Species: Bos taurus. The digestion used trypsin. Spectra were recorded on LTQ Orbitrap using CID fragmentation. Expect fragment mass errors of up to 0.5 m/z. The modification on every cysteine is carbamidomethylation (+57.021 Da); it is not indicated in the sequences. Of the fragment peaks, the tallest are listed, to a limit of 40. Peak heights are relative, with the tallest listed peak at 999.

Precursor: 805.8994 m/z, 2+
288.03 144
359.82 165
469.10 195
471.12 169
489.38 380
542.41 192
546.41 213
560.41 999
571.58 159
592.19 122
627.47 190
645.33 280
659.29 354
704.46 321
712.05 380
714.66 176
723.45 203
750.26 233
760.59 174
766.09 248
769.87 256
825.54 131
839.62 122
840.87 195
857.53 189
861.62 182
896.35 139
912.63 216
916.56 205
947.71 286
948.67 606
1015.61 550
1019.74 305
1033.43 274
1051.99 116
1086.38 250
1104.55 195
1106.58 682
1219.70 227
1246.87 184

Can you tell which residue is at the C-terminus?
Lysine [K].

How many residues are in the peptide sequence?
Number of residues: 18.

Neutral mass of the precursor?
Computed: 1609.784 Da. Method: (m/z − 1.00728) × 2.

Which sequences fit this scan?
- TSTGSASASTTVAPTGSK: 0.99

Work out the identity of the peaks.
489.38,y5
542.41,y6-H2O
560.41,y6
592.19,b7
645.33,b8-H2O
659.29,y7
712.05,y16++
750.26,b9
760.59,y8
861.62,y9
948.67,y10
1019.74,y11
1033.43,b12-H2O
1104.55,b13-H2O
1106.58,y12
1219.70,b14

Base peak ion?
Ion y6 is the peak at m/z 560.41: the last 6 residues (APTGSK), charge 1+.